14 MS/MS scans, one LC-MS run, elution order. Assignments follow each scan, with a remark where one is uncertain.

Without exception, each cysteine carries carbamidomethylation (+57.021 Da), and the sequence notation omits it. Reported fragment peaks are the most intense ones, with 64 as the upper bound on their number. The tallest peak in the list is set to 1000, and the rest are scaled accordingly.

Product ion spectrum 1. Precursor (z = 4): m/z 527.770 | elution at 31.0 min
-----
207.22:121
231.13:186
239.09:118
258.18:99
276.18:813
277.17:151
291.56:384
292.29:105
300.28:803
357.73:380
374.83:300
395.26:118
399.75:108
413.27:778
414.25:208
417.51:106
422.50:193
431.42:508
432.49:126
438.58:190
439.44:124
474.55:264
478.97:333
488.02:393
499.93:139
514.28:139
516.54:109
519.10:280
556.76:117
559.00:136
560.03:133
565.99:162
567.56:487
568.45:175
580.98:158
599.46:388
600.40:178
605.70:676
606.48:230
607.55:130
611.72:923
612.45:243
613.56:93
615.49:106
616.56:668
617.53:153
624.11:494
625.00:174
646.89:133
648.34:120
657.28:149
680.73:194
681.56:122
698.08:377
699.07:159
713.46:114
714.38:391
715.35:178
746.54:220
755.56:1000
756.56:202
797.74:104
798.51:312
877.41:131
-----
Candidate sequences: {"FKHTPHLLGEAYN[Deamidated]WHTR": "high"}
Stretches of unproven order: F1-T4, P5-H6, W14-R17
Identified fragments: y4 = 599.46 | y4²⁺ = 300.28 | y5 +N[Deamidated] = 714.38 | y5²⁺ = 357.73 | y6 +Y = 877.41 | y9²⁺ +GEA = 567.56 | y10²⁺ +L = 624.11 | b4 = 514.28 | b6²⁺ +PH = 374.83 | b7²⁺ +L = 431.42 | b8²⁺ +L = 488.02 | b9²⁺ +G = 516.54 | b10²⁺ +E = 580.98 | b11²⁺ +A = 616.56 | b12²⁺ +Y = 698.08 | b13²⁺ +N[Deamidated] = 755.56 | b8-H2O²⁺ = 478.97 | b13-H2O²⁺ = 746.54 | b3²⁺ or y3²⁺ = 207.22 | y2 or b2 = 276.18 | b3-H2O or y3-H2O = 395.26 | y3 or b3 = 413.27 | y15³⁺ or b15³⁺ = 611.72 | y4 iso1 = 600.40 | y5 iso1 = 715.35

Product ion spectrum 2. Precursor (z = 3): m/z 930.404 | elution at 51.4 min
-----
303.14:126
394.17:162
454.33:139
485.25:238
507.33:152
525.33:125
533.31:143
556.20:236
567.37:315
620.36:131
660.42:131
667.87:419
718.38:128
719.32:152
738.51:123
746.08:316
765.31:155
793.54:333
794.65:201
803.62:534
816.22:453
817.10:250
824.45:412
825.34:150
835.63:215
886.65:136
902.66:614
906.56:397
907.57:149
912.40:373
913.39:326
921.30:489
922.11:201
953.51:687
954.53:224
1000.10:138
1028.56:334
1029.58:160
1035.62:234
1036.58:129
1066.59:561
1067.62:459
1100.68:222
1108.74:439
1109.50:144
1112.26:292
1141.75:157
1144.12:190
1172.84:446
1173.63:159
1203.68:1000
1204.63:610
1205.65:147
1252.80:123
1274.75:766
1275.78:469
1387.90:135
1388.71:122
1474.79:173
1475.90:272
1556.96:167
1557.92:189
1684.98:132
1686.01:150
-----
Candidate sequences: {"EGVCGACGFM[Oxidation]VN[Deamidated]GVPHGPLDNTPACR": "fairly high"}
Stretches of unproven order: E1-V3, G5-A6, F9-V11, G13-V14, P15-H16, G17-D20, N21-R26
Identified fragments: y6 = 718.38 | y10 = 1100.68 | y12²⁺ +PH = 667.87 | y14²⁺ +GV = 746.08 | y15²⁺ +N[Deamidated] = 803.62 | y18²⁺ +FM[Oxidation]V = 1000.10 | y19²⁺ +G = 1028.56 | y20²⁺ +C = 1108.74 | y22²⁺ +GA = 1172.84 | y23²⁺ +C = 1252.80 | y23³⁺ = 835.63 | b6-H2O = 556.20 | b14-H2O²⁺ = 719.32 | y4-H2O or b5-H2O = 485.25 | y21²⁺ or b22²⁺ = 1144.12

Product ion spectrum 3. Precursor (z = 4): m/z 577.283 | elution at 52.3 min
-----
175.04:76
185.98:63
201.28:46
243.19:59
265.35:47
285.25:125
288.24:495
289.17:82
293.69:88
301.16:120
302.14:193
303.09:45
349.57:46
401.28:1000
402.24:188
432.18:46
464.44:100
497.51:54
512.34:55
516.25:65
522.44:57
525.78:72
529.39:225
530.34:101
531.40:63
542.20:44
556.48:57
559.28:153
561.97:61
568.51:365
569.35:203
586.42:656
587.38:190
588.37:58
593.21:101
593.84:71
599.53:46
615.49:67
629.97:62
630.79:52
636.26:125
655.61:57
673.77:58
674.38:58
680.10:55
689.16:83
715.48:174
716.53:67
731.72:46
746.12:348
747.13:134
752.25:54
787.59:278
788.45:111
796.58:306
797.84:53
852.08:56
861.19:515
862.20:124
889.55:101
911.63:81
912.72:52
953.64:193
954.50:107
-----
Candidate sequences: {"IENHYFVN[Deamidated]HGFMTEGQLIR": "low", "IEN[Deamidated]HYFVNHGFMTEGQLIR": "very low"}
The peaks do not settle the modification site.
Identified fragments under the best match: y2 +IR = 288.24 | y3 +L = 401.28 | y3²⁺ = 201.28 | y4 +Q = 529.39 | y4²⁺ = 265.35 | y5 +G = 586.42 | y5²⁺ = 293.69 | y6 +E = 715.48 | b2 +IE = 243.19 | b12²⁺ = 746.12 | b13²⁺ +T = 796.58 | b14²⁺ +E = 861.19 | b15²⁺ +G = 889.55 | b16²⁺ +Q = 953.64 | y4-NH3 = 512.34 | b13-H2O²⁺ = 787.59 | y3 iso1 = 402.24 | y4 iso1 = 530.34 | y5 iso1 = 587.38 | y6 iso1 = 716.53

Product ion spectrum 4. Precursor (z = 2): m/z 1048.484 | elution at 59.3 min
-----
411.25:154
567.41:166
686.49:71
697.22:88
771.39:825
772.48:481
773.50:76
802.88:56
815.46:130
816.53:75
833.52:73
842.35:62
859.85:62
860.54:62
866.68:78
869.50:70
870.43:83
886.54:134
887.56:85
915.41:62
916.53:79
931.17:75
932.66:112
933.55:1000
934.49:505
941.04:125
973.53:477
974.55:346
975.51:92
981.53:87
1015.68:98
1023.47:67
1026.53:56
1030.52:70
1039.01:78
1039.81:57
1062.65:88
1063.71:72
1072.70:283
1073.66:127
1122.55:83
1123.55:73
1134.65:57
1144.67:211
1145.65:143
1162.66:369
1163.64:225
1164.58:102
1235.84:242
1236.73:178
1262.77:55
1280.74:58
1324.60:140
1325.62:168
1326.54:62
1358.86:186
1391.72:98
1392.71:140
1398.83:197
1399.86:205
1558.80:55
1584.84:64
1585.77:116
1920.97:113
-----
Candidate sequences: {"YAEFGEYYVSN[Deamidated]GFGVVHR selected as M+1": "very low"}
Identified fragments: y3 +VHR = 411.25 | y5 +GV = 567.41 | y7 +GF = 771.39 | y8 +N[Deamidated] = 886.54 | y9 +S = 973.53 | y10 +V = 1072.70 | y11 +Y = 1235.84 | y12 +Y = 1398.83 | y14 +GE = 1584.84 | y15²⁺ +F = 866.68 | y16²⁺ +E = 931.17 | b6 = 697.22 | b7 +Y = 860.54 | b8 +Y = 1023.47 | b9 +V = 1122.55 | b11 +SN[Deamidated] = 1324.60 | b14 +GFG = 1585.77 | b17 +VVH = 1920.97 | y8-NH3 = 869.50 | b7-H2O = 842.35 | precursor-H2O²⁺ = 1039.01 | y7 iso1 = 772.48 | y8 iso1 = 887.56 | y9 iso1 = 974.55 | y10 iso1 = 1073.66 | b9 iso1 = 1123.55 | y11 iso1 = 1236.73 | y12 iso1 = 1399.86

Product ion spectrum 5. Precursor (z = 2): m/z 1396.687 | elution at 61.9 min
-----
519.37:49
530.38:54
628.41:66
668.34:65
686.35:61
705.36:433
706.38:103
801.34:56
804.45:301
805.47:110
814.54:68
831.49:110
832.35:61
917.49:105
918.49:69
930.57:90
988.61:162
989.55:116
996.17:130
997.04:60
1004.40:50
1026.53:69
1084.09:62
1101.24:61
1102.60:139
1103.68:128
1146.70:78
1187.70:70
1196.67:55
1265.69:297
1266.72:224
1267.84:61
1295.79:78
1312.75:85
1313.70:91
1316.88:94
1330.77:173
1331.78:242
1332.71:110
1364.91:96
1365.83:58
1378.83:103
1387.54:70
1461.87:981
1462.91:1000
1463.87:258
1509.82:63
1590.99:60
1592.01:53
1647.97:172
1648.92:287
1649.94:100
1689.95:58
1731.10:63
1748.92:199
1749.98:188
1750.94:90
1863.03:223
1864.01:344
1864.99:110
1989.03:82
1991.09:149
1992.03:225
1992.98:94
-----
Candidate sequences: {"ETAVVWDKNTGEPVYN[Deamidated]AIVWQDTR": "low", "ETAVVWDKNTGEPVYNAIVWQDTR selected as M+1": "very low", "ETAVVWDKN[Deamidated]TGEPVYNAIVWQDTR": "very low"}
Identified fragments under the best match: y4 = 519.37 | y5 +W = 705.36 | y6 +V = 804.45 | y7 +I = 917.49 | y8 +A = 988.61 | y9 +N[Deamidated] = 1103.68 | y10 +Y = 1266.72 | y11 +V = 1365.83 | y12 +P = 1462.91 | y14 +GE = 1648.92 | y15 +T = 1749.98 | y16 +N = 1864.01 | y17 +K = 1992.03 | y20²⁺ +VWD = 1196.67 | b6 = 686.35 | b7 +D = 801.34 | b12 = 1330.77 | b15 +PVY = 1689.95 | b18 +N[Deamidated]AI = 1989.03 | y20-H2O²⁺ = 1187.70 | b6-H2O = 668.34 | b9-NH3 = 1026.53 | b12-H2O = 1312.75 | b12-NH3 = 1313.70 | b14-NH3 = 1509.82 | y5 iso1 = 706.38 | y6 iso1 = 805.47 | y7 iso1 = 918.49 | y8 iso1 = 989.55 | y10 iso1 = 1267.84 | y12 iso1 = 1463.87 | y14 iso1 = 1649.94 | y15 iso1 = 1750.94 | y16 iso1 = 1864.99 | y17 iso1 = 1992.98

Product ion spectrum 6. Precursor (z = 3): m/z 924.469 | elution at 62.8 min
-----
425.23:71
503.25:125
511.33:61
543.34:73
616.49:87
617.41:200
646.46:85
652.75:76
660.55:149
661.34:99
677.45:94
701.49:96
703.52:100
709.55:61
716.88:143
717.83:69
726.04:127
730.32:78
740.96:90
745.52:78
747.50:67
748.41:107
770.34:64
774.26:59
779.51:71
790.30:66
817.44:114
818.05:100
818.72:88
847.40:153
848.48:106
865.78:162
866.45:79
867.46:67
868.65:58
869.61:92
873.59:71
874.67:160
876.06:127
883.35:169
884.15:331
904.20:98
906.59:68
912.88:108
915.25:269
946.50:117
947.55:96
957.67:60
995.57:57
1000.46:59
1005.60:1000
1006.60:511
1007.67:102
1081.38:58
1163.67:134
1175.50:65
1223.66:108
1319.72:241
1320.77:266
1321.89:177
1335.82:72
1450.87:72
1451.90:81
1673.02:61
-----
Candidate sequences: {"GVHILQMN[Deamidated]GSANPTSSGIPYVGEITAR selected as M+1": "low", "GVHILQMNGSAN[Deamidated]PTSSGIPYVGEITAR selected as M+1": "very low"}
Identified fragments under the best match: y6 = 646.46 | y7 +V = 745.52 | y9 +PY = 1005.60 | y11 +GI = 1175.50 | y14 +TSS = 1450.87 | y14²⁺ = 726.04 | b7 = 779.51 | b12 = 1223.66 | b13 +P = 1320.77 | b18²⁺ = 883.35 | y14-H2O²⁺ = 716.88 | b17-H2O²⁺ = 818.05 | b18-H2O²⁺ = 874.67 | y9 iso1 = 1006.60 | b13 iso1 = 1321.89 | y14 iso1 = 1451.90

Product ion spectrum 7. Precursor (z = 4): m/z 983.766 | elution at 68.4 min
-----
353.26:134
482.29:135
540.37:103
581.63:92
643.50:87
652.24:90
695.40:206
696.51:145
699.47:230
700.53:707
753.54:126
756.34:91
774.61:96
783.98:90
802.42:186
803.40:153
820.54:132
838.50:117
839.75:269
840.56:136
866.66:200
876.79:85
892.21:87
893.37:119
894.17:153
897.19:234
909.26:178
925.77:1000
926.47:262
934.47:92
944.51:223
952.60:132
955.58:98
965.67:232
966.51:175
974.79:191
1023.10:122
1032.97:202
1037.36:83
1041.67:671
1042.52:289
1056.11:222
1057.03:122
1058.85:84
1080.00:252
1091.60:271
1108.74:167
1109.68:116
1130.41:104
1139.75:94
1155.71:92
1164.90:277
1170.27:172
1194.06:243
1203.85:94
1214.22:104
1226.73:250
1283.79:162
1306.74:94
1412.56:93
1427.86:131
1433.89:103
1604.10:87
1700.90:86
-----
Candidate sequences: {"APAIATGLAVSRPDLAVFVMTGDGDALSIGGNHLIHAM[Oxidation]R selected as M+1": "low", "APAIATGLAVSRPDLAVFVMTGDGDALSIGGN[Deamidated]HLIHAM[Oxidation]R": "low"}
The 1 Da shift has two readings: isotope or deamidation.
Identified fragments under the best match: y5 = 643.50 | y6 +L = 756.34 | y7 +H = 893.37 | y17²⁺ = 897.19 | y22²⁺ = 1164.90 | y27²⁺ = 1412.56 | y29³⁺ +SR = 1023.10 | y30³⁺ +V = 1056.11 | y34³⁺ = 1170.27 | b4 = 353.26 | b8 = 695.40 | b11 +AVS = 952.60 | b12 +R = 1108.74 | b15 +PDL = 1433.89 | b17 +AV = 1604.10 | b17²⁺ = 802.42 | b19²⁺ +FV = 925.77 | b11-H2O = 934.47 | y20²⁺ or b21²⁺ = 1041.67 | b12 iso1 = 1109.68

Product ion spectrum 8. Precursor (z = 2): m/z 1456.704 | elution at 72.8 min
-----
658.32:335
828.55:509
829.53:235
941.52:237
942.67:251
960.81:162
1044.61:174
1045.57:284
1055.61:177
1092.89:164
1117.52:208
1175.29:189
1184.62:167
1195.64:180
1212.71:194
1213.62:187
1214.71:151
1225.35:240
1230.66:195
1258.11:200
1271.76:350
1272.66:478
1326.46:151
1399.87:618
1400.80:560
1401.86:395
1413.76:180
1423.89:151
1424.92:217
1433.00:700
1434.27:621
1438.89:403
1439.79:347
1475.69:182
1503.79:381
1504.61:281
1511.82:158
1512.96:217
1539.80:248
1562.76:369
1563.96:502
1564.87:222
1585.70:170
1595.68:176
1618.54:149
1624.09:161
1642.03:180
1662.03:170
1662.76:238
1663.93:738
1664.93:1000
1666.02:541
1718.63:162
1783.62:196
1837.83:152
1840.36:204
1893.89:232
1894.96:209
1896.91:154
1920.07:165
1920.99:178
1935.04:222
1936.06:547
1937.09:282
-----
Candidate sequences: {"FNAN[Deamidated]IDTEAGTITYGASENIGIAVDTPR selected as M+1": "low", "FN[Deamidated]ANIDTEAGTITYGASENIGIAVDTPR selected as M+1": "very low"}
Identified fragments under the best match: y8 = 828.55 | y9 +I = 941.52 | y10 +N = 1055.61 | y11 +E = 1184.62 | y12 +S = 1271.76 | y14 +GA = 1399.87 | y15 +Y = 1562.76 | y16 +T = 1663.93 | y19 +GTI = 1935.04 | b11-H2O = 1117.52 | b12-H2O = 1230.66 | b6-H2O or y6 = 658.32 | y8 iso1 = 829.53 | y14 iso1 = 1400.80

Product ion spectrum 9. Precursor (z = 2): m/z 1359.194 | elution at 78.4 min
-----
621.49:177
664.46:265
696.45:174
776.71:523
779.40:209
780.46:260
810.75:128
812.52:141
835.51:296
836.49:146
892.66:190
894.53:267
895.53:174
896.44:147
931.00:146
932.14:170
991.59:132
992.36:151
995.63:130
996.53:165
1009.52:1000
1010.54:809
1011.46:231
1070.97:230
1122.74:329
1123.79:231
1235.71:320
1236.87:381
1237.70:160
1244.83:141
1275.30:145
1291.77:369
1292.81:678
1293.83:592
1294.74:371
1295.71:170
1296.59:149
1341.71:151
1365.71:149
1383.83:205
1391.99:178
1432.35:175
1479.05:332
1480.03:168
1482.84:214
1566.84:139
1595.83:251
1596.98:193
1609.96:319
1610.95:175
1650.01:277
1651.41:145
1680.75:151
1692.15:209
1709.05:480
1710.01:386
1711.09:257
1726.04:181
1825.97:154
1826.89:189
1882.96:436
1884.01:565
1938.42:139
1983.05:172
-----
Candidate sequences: {"VLPVVLDVGTDNMELLN[Deamidated]DDGYLGVR": "medium"}
Identified fragments: y6 = 664.46 | y7 +D = 779.40 | y8 +D = 894.53 | y9 +N[Deamidated] = 1009.52 | y10 +L = 1122.74 | y11 +L = 1235.71 | y14 +NME = 1609.96 | y16 +TD = 1825.97 | y17 +G = 1882.96 | b6 = 621.49 | b8 +DV = 835.51 | b9 +G = 892.66 | b14 = 1482.84 | b15 +L = 1595.83 | b16 +L = 1709.05 | y18²⁺ or y9-H2O = 991.59 | b8 iso1 = 836.49 | y8 iso1 = 895.53 | y9 iso1 = 1010.54 | y10 iso1 = 1123.79 | b15 iso1 = 1596.98 | y14 iso1 = 1610.95 | b16 iso1 = 1710.01 | y16 iso1 = 1826.89 | y17 iso1 = 1884.01

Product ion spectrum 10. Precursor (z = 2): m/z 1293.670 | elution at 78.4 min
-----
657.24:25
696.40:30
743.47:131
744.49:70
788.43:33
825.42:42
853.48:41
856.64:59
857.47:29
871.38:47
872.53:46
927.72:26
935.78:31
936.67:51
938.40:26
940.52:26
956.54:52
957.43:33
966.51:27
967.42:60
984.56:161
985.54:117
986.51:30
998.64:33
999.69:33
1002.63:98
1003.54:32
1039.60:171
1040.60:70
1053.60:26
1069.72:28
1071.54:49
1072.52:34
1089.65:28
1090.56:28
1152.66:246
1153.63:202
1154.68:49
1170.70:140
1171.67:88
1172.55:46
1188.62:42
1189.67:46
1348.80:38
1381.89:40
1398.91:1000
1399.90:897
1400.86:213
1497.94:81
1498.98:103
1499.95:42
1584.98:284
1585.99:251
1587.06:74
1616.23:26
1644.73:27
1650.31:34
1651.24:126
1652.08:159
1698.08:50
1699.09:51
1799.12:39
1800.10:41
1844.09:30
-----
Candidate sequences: {"N[Deamidated]GQNLEMTISVPMTAAALGTTIPVR": "low", "NGQN[Deamidated]LEMTISVPMTAAALGTTIPVR": "very low", "NGQ[Deamidated]NLEMTISVPMTAAALGTTIPVR": "very low"}
The peaks do not settle the modification site.
Identified fragments under the best match: y7 = 743.47 | y8 +L = 856.64 | y9 +A = 927.72 | y10 +A = 998.64 | y11 +A = 1069.72 | y14 +PMT = 1398.91 | y15 +V = 1497.94 | y16 +S = 1584.98 | y17 +I = 1698.08 | y18 +T = 1799.12 | b6 = 657.24 | b7 +M = 788.43 | b9 +TI = 1002.63 | b10 +S = 1089.65 | b11 +V = 1188.62 | b18 = 1844.09 | y14-NH3 = 1381.89 | b8-H2O = 871.38 | b9-H2O = 984.56 | b10-H2O = 1071.54 | y12 or b11-H2O = 1170.70 | y7 iso1 = 744.49 | y8 iso1 = 857.47 | b9 iso1 = 1003.54 | y14 iso1 = 1399.90 | y16 iso1 = 1585.99 | y17 iso1 = 1699.09 | y18 iso1 = 1800.10

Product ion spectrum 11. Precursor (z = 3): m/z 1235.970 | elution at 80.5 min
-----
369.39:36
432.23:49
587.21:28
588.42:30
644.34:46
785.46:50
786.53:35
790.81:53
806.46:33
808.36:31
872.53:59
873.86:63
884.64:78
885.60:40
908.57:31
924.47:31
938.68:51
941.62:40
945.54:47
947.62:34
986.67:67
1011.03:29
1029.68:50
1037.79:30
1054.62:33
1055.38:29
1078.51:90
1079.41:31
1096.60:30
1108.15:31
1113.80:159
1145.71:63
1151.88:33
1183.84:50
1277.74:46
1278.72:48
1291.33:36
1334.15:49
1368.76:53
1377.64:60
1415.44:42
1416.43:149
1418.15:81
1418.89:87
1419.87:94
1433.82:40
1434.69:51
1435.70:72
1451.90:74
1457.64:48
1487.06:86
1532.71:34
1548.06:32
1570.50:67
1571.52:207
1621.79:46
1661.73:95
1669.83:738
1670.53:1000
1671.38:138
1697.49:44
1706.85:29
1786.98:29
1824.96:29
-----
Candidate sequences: {"VGVIPTPAAAYLVGELGTDLGVMLSASHNPMPDN[Deamidated]GIK": "fairly high"}
Stretches of unproven order: V1-I4, P5-T6, P7-A9, Y11-D19, L20-L24, S25-H28, P30-M31, P32-D33, N34-K37
Identified fragments: y4 = 432.23 | y6 +PD = 644.34 | y8 +PM = 872.53 | y9 +N = 986.67 | y13 = 1368.76 | y18²⁺ = 941.62 | y27²⁺ = 1415.44 | y31²⁺ = 1570.50 | b4 = 369.39 | b9 = 806.46 | b19 = 1824.96 | b29²⁺ = 1418.15 | b32-H2O²⁺ = 1571.52

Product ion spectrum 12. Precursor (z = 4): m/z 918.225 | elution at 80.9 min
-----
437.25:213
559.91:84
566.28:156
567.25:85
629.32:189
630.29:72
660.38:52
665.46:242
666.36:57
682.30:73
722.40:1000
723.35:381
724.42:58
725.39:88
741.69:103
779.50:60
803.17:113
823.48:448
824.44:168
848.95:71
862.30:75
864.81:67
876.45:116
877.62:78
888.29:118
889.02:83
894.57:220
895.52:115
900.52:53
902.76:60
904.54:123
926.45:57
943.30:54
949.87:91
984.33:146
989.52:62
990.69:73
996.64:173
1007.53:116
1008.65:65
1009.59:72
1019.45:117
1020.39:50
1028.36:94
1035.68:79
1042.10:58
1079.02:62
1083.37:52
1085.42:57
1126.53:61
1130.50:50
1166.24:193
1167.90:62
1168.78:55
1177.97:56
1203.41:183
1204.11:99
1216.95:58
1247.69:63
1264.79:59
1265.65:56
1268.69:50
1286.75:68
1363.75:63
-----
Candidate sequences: {"N[Deamidated]ARPIVVDATVYHNAGAGDVAELAWAIATGVEYVR": "low", "NARPIVVDATVYHN[Deamidated]AGAGDVAELAWAIATGVEYVR": "very low"}
The peaks do not settle the modification site.
Identified fragments under the best match: y3 +YVR = 437.25 | y4 +E = 566.28 | y5 +V = 665.46 | y6 +G = 722.40 | y7 +T = 823.48 | y8 +A = 894.57 | y9 +I = 1007.53 | y11 +WA = 1264.79 | y13²⁺ +LA = 725.39 | b18²⁺ = 904.54 | b22³⁺ = 741.69 | b28³⁺ = 949.87 | b34³⁺ = 1166.24 | y9-H2O = 989.52 | y11-NH3 = 1247.69 | y5 iso1 = 666.36 | y6 iso1 = 723.35 | y7 iso1 = 824.44 | y8 iso1 = 895.52 | y9 iso1 = 1008.65 | y11 iso1 = 1265.65

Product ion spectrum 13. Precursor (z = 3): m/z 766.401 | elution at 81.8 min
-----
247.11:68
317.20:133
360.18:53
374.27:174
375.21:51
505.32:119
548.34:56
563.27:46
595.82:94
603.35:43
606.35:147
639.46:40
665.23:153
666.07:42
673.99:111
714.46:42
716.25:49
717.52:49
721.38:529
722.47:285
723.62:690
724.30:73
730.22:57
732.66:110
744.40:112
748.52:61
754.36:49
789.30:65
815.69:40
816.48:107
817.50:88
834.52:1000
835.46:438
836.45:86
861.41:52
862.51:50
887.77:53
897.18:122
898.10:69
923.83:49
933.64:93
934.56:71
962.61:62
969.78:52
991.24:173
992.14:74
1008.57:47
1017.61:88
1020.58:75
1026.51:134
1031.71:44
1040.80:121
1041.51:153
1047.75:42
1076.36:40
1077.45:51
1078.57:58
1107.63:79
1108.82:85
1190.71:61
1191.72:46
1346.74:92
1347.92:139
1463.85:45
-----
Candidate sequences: {"VFLGMN[Deamidated]VVDTLSSVLDTMGVAK": "fairly high"}
Stretches of unproven order: V1-F2, G4-M5, N6-V8, D9-T10, A21-K22
Identified fragments: y3 +VAK = 317.20 | y4 +G = 374.27 | y5 +M = 505.32 | y6 +T = 606.35 | y7 +D = 721.38 | y8 +L = 834.52 | y9 +V = 933.64 | y10 +S = 1020.58 | y11 +S = 1107.63 | y19²⁺ = 969.78 | y20²⁺ +L = 1026.51 | b2 +VF = 247.11 | b3 +L = 360.18 | b5 +GM = 548.34 | b8 +N[Deamidated]VV = 861.41 | b10 +DT = 1077.45 | b11 +L = 1190.71 | b11²⁺ = 595.82 | b12²⁺ +S = 639.46 | b14 +SV = 1463.85 | b14²⁺ = 732.66 | b17²⁺ +LDT = 897.18 | b18²⁺ +M = 962.61 | b19²⁺ +G = 991.24 | b20²⁺ +V = 1040.80 | y8-H2O = 816.48 | b7-H2O = 744.40 | b13-H2O = 1346.74 | b13-H2O²⁺ = 673.99 | b14-H2O²⁺ = 723.62 | b20-H2O²⁺ = 1031.71 | y4 iso1 = 375.21 | y7 iso1 = 722.47 | y8 iso1 = 835.46 | y9 iso1 = 934.56 | b11 iso1 = 1191.72

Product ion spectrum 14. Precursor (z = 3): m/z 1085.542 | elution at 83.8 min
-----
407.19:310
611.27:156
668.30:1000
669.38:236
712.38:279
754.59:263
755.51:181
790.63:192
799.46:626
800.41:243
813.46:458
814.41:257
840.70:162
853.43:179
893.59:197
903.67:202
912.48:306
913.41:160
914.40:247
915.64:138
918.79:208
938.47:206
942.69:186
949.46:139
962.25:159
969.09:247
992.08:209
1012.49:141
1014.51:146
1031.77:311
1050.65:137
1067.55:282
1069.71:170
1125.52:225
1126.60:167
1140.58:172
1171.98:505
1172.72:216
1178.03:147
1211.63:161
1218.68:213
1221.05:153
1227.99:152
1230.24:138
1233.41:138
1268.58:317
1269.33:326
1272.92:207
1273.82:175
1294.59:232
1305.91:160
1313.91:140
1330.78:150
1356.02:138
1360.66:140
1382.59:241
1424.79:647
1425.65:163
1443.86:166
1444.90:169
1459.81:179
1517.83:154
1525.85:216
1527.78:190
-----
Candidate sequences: {"DAGYPPLVTPSSQIVGTQAVFNVLMGN[Deamidated]GEYK selected as M+1": "low", "DAGYPPLVTPSSQIVGTQ[Deamidated]AVFNVLMGN[Deamidated]GEYK": "very low", "DAGYPPLVTPSSQIVGTQAVFN[Deamidated]VLMGN[Deamidated]GEYK": "very low"}
Identified fragments under the best match: y5 = 611.27 | y6 +G = 668.30 | y7 +M = 799.46 | y8 +L = 912.48 | y10 +NV = 1125.52 | y23²⁺ = 1221.05 | b4 = 407.19 | b8 = 813.46 | b15 = 1525.85 | b23²⁺ = 1171.98 | y20-H2O²⁺ = 1069.71 | b15-H2O²⁺ = 754.59 | y17²⁺ or b9 = 914.40 | y6 iso1 = 669.38 | y7 iso1 = 800.41 | b8 iso1 = 814.41 | y8 iso1 = 913.41 | y10 iso1 = 1126.60

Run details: Sample species: Cutibacterium granulosum DSM 20700. Cleaved with trypsin. Measured on Orbitrap Fusion Lumos (CID). The fragment scans are low resolution (about ±0.5 m/z).